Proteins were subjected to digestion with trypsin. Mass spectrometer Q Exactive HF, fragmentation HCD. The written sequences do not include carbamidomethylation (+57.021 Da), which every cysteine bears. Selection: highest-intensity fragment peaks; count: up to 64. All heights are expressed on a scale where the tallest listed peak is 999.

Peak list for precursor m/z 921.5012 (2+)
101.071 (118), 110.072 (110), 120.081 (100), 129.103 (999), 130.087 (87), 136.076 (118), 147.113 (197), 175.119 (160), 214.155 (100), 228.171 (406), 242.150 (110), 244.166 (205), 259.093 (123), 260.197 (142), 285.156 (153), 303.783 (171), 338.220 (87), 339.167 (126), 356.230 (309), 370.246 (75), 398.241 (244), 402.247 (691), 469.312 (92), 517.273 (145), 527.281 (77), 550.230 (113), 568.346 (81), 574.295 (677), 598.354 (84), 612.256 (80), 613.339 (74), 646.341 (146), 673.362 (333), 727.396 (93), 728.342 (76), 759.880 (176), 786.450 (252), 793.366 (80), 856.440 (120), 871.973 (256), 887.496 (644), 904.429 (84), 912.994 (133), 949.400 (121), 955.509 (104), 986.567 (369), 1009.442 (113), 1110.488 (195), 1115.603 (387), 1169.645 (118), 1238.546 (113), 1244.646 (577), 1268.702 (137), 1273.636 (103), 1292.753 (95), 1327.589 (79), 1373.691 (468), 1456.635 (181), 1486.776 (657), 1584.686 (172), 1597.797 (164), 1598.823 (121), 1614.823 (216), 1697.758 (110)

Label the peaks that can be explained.
101.071 → imm. Q
175.119 → y1
214.155 → int. QL-CO
228.171 → b2
242.150 → int. QL
259.093 → int. EE
338.220 → b3-H2O
356.230 → b3
370.246 → int. KQL
402.247 → y3
469.312 → b4
517.273 → y4
574.295 → y5
598.354 → b5
673.362 → y6
727.396 → b6
786.450 → y7
856.440 → b7
871.973 → y15^2
887.496 → y8
912.994 → prec-NH3^2
955.509 → b8
986.567 → y9
1115.603 → y10
1169.645 → b10
1244.646 → y11
1268.702 → b11
1373.691 → y12
1486.776 → y13
1597.797 → y14-NH3
1614.823 → y14

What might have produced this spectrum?
VKQLEEEVTLVGN(deam)NLR (98%)

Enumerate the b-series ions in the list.
b2, b3, b4, b5, b6, b7, b8, b10 and b11.

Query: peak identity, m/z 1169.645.
The peak at m/z 1169.645 belongs to b10, i.e. the first 10 residues (VKQLEEEVTL), charge 1+.